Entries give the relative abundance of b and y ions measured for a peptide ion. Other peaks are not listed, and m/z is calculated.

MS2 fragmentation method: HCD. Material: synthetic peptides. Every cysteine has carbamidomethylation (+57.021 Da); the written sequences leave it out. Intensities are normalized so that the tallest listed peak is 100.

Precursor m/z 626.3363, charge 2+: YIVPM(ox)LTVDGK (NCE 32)
```
147.113/5 (y_1)
204.134/18 (y_2)
260.142/1 (y_5(2+))
277.155/100 (b_2)
319.161/7 (y_3)
376.223/5 (b_3)
418.230/5 (y_4)
438.728/38 (y_8(2+))
488.263/7 (y_9(2+))
519.277/8 (y_5)
620.311/1 (b_5)
632.361/9 (y_6)
779.397/7 (y_7)
876.450/56 (y_8)
933.511/1 (b_8)
975.518/12 (y_9)
1048.538/1 (b_9)
1088.602/1 (y_10)
```

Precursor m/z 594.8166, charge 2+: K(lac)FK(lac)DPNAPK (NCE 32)
```
147.113/11 (y_1)
244.166/72 (y_2)
315.203/16 (y_3)
332.171/1 (b_4(2+))
348.192/34 (b_2)
380.697/1 (b_5(2+))
421.224/1 (y_7(2+))
429.246/3 (y_4)
437.719/2 (b_6(2+))
473.237/3 (b_7(2+))
494.759/6 (y_8(2+))
526.298/100 (y_5)
548.308/31 (b_3)
641.325/30 (y_6)
663.335/26 (b_4)
841.441/66 (y_7)
874.430/4 (b_6)
945.468/13 (b_7)
988.510/35 (y_8)
```

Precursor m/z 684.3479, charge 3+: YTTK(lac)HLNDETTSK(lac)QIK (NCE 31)
```
147.113/52 (y_1)
260.197/29 (y_2)
265.118/61 (b_2)
294.689/1 (y_4(2+))
352.174/2 (b_5(2+))
388.255/23 (y_3)
388.729/11 (y_6(2+))
408.716/3 (b_6(2+))
465.738/6 (b_7(2+))
523.251/20 (b_8(2+))
566.282/5 (b_4)
587.772/7 (b_9(2+))
588.372/34 (y_4)
618.309/10 (y_10(2+))
674.851/7 (y_11(2+))
675.404/83 (y_5)
703.341/17 (b_5)
732.336/1 (b_12(2+))
743.381/39 (y_12(2+))
776.451/100 (y_6)
816.425/14 (b_6)
843.439/12 (y_13(2+))
877.499/80 (y_7)
893.963/36 (y_14(2+))
930.468/11 (b_7)
944.487/38 (y_15(2+))
952.965/1 (b_15(2+))
1006.542/30 (y_8)
1045.495/18 (b_8)
1121.568/22 (y_9)
1174.537/13 (b_9)
1235.611/28 (y_10)
1275.585/2 (b_10)
1348.695/16 (y_11)
1376.633/1 (b_11)
1463.665/1 (b_12)
1485.754/6 (y_12)
```

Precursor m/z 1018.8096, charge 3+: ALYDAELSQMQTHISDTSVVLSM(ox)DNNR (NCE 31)
```
175.119/24 (y_1)
185.128/100 (b_2)
289.162/5 (y_2)
348.192/11 (b_3)
376.653/4 (y_6(2+))
403.205/33 (y_3)
433.195/13 (y_7(2+))
463.219/32 (b_4)
482.729/17 (y_8(2+))
518.232/8 (y_4)
534.256/4 (b_5)
663.298/20 (b_6)
665.267/14 (y_5)
752.299/62 (y_6)
776.383/16 (b_7)
801.385/39 (b_14(2+))
844.901/6 (b_15(2+))
852.404/7 (y_15(2+))
865.383/49 (y_7)
952.938/5 (b_17(2+))
964.452/39 (y_8)
966.958/11 (y_17(2+))
1032.478/15 (y_18(2+))
1063.520/18 (y_9)
1140.023/48 (y_20(2+))
1150.552/4 (y_10)
1196.565/31 (y_21(2+))
1251.600/11 (y_11)
1261.087/20 (y_22(2+))
1296.605/34 (y_23(2+))
1351.620/9 (b_12)
1354.119/25 (y_24(2+))
1366.627/3 (y_12)
1435.650/9 (y_25(2+))
1440.655/1 (b_26(2+))
1453.659/12 (y_13)
1488.679/1 (b_13)
1566.743/11 (y_14)
1703.802/6 (y_15)
```

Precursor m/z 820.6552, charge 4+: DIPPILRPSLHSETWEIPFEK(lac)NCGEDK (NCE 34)
```
147.113/40 (y_1)
229.118/37 (b_2)
262.140/44 (y_2)
326.171/11 (b_3)
448.204/30 (y_4)
599.756/8 (y_9(2+))
728.401/12 (b_13(2+))
778.925/24 (b_14(2+))
805.493/12 (b_7)
871.965/24 (b_15(2+))
936.486/100 (b_16(2+))
985.483/7 (y_24(3+))
993.028/26 (b_17(2+))
1102.662/10 (b_10)
1239.721/14 (b_11)
```

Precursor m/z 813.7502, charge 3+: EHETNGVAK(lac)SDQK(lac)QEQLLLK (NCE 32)
```
147.113/100 (y_1)
187.144/3 (y_3(2+))
260.197/60 (y_2)
267.109/15 (b_2)
306.125/4 (b_5(2+))
373.281/39 (y_3)
396.151/25 (b_3)
486.365/34 (y_4)
497.199/3 (b_4)
536.324/13 (y_8(2+))
600.353/2 (y_9(2+))
614.424/3 (y_5)
657.867/8 (y_10(2+))
743.466/56 (y_6)
784.863/11 (b_13(2+))
801.441/7 (y_12(2+))
838.369/17 (b_8)
871.525/66 (y_7)
1033.985/5 (b_17(2+))
1071.641/32 (y_8)
1199.699/8 (y_9)
1240.544/4 (b_11)
1314.726/14 (y_10)
1368.603/19 (b_12)
1401.758/18 (y_11)
```

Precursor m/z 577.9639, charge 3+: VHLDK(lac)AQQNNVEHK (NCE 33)
```
147.113/15 (y_1)
237.135/100 (b_2)
256.645/1 (y_4(2+))
284.172/56 (y_2)
313.666/2 (y_5(2+))
333.184/32 (b_5(2+))
350.219/31 (b_3)
368.703/20 (b_6(2+))
370.688/3 (y_6(2+))
413.214/27 (y_3)
432.732/8 (b_7(2+))
434.717/2 (y_7(2+))
465.246/22 (b_4)
496.762/3 (b_8(2+))
498.746/2 (y_8(2+))
512.283/21 (y_4)
534.265/4 (y_9(2+))
553.783/2 (b_9(2+))
610.805/3 (b_10(2+))
626.326/32 (y_5)
634.323/7 (y_10(2+))
660.339/1 (b_11(2+))
665.362/77 (b_5)
691.837/6 (y_11(2+))
736.399/65 (b_6)
740.369/60 (y_6)
748.379/12 (y_12(2+))
793.390/1 (b_13(2+))
816.908/4 (y_13(2+))
864.457/23 (b_7)
868.427/28 (y_7)
992.516/5 (b_8)
996.486/11 (y_8)
1067.523/12 (y_9)
1106.559/2 (b_9)
1220.602/2 (b_10)
1267.639/1 (y_10)
1319.670/1 (b_11)
1382.666/1 (y_11)
1448.713/1 (b_12)
```

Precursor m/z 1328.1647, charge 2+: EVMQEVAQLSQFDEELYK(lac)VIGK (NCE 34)
```
147.113/50 (y_1)
204.134/100 (y_2)
229.118/63 (b_2)
317.218/92 (y_3)
360.159/42 (b_3)
416.287/56 (y_4)
488.217/50 (b_4)
616.403/49 (y_5)
617.260/91 (b_5)
716.328/26 (b_6)
779.466/64 (y_6)
1627.821/45 (y_13)
```

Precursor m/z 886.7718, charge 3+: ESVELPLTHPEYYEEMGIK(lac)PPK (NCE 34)
```
147.113/6 (y_1)
171.113/1 (y_3(2+))
217.082/11 (b_2)
244.166/21 (y_2)
316.150/8 (b_3)
341.218/100 (y_3)
445.193/7 (b_4)
541.334/13 (y_4)
558.277/1 (b_5)
654.419/1 (y_5)
711.440/11 (y_6)
713.850/2 (y_11(2+))
842.480/5 (y_7)
869.461/14 (b_8)
895.427/3 (y_14(2+))
945.951/2 (y_15(2+))
971.523/4 (y_8)
1002.493/3 (y_16(2+))
1051.019/17 (y_17(2+))
1100.566/5 (y_9)
1107.561/2 (y_18(2+))
1172.083/2 (y_19(2+))
1221.617/1 (y_20(2+))
1263.629/4 (y_10)
1426.692/3 (y_11)
1652.788/18 (y_13)
1789.847/2 (y_14)
1890.894/1 (y_15)
```

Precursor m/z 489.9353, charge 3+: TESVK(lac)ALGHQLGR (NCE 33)
```
175.119/18 (y_1)
231.098/69 (b_2)
232.140/18 (y_2)
305.675/14 (y_5(2+))
318.130/8 (b_3)
334.185/21 (y_6(2+))
345.224/21 (y_3)
390.727/24 (y_7(2+))
426.246/31 (y_8(2+))
473.283/37 (y_4)
498.261/4 (b_9(2+))
526.304/86 (y_9(2+))
575.838/19 (y_10(2+))
610.342/36 (y_5)
619.354/44 (y_11(2+))
667.363/100 (y_6)
683.875/6 (y_12(2+))
780.448/74 (y_7)
851.485/100 (y_8)
1051.601/41 (y_9)
```

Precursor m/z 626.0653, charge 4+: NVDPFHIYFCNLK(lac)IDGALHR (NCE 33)
```
175.119/23 (y_1)
214.119/22 (b_2)
277.164/5 (y_5(2+))
312.178/11 (y_2)
329.146/4 (b_3)
334.677/6 (y_6(2+))
391.219/6 (y_7(2+))
425.262/10 (y_3)
491.277/10 (y_8(2+))
496.299/7 (y_4)
547.819/4 (y_9(2+))
553.320/56 (y_5)
604.841/2 (y_10(2+))
668.347/86 (y_6)
710.326/2 (b_6)
781.432/100 (y_7)
823.410/2 (b_7)
981.548/48 (y_8)
986.473/2 (b_8)
1094.632/7 (y_9)
1133.542/2 (b_9)
1208.675/3 (y_10)
```

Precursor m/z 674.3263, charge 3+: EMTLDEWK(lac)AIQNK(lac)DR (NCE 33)
```
175.119/49 (y_1)
261.090/9 (b_2)
290.146/9 (y_2)
490.262/12 (y_3)
604.305/52 (y_4)
732.363/69 (y_5)
845.448/55 (y_6)
916.485/100 (y_7)
1116.601/14 (y_8)
```